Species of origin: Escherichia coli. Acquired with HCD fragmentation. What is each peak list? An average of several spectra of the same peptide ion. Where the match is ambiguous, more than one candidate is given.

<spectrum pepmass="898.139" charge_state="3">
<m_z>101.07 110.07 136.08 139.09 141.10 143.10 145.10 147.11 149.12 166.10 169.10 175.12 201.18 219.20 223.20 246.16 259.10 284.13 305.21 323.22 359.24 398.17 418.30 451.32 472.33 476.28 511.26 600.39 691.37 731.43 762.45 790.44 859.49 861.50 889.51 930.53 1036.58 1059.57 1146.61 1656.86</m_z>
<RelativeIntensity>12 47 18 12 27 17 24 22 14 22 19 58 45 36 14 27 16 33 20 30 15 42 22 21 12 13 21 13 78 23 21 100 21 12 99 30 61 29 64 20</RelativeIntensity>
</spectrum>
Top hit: (itraq8)-GNSAGVVFPADNLSEAQMQLIAR (high, 99%)
Modifications: an iTRAQ 8-plex tag on the N-terminus
Share of listed intensity explained: 70%
Protein match: Uncharacterized isomerase YddE (yddE, P37757)
Residues: 18-40
Species: Escherichia coli
Assigned peaks: y1 = 175.12, y2 = 246.16, y3 = 359.24, y4 = 472.33, y5 = 600.39, y6 = 731.43, y7 = 859.49, y8 = 930.53, y9 = 1059.57, y10 = 1146.61, y15 = 1656.86, b2 = 476.28, b5 = 691.37, b6 = 790.44, b7 = 889.51, b8 = 1036.58, a6 = 762.45, internal PA-28 = 141.10, internal PA = 169.10, internal PAD = 284.13, internal PADN = 398.17, internal PADNL = 511.26, imm. Q = 101.07, tag ion = 305.21